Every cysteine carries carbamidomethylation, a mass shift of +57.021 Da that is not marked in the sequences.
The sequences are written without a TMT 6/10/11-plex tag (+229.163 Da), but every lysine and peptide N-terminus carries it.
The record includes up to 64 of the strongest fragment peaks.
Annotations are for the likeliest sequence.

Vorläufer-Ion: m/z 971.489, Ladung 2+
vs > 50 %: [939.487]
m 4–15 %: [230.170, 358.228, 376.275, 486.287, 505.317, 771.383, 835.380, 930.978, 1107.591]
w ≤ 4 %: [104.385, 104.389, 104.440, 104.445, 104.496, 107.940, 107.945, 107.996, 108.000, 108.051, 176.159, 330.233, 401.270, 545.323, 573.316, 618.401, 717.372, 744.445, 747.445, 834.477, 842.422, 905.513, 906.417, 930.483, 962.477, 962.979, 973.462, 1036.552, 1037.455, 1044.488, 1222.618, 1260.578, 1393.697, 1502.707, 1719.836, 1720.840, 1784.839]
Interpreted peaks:
230.170,tag ion
330.233,a1
358.228,b1
376.275,y1
486.287,b2
505.317,y2
545.323,a3
573.316,b3
618.401,y3
747.445,y4
771.383,b5-64
834.477,y5
835.380,b5
842.422,b6-64
905.513,y6
906.417,b6
939.487,precursor-64^2
962.477,precursor-18^2
962.979,precursor-17^2
973.462,b7-64
1036.552,y7
1037.455,b7
1107.591,y8
1222.618,y9
1260.578,b10-64
Plausible peptides:
  QQSM[Oxidation]DAMASEIEK (prob. 99%)
Molecular formula: C74[13C]8H138N18[15N]2O29S2
Monoisotopic mass: 1940.9589 Da
Matched intensity: 81%
Backbone bonds with an ion: 12 of 12
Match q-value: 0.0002
From protein: ATP synthase subunit b (atpF, A0A6P1ZK33)
Residues: 38-50
Taxon: Oceanidesulfovibrio marinus
Order not shown by the fragments: none

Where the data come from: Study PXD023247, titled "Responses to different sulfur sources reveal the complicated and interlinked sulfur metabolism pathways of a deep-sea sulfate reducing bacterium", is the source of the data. The sample under study is from Oceanidesulfovibrio marinus. The proteins were cleaved with trypsin. Spectra from Q Exactive Plus, fragmentation method HCD.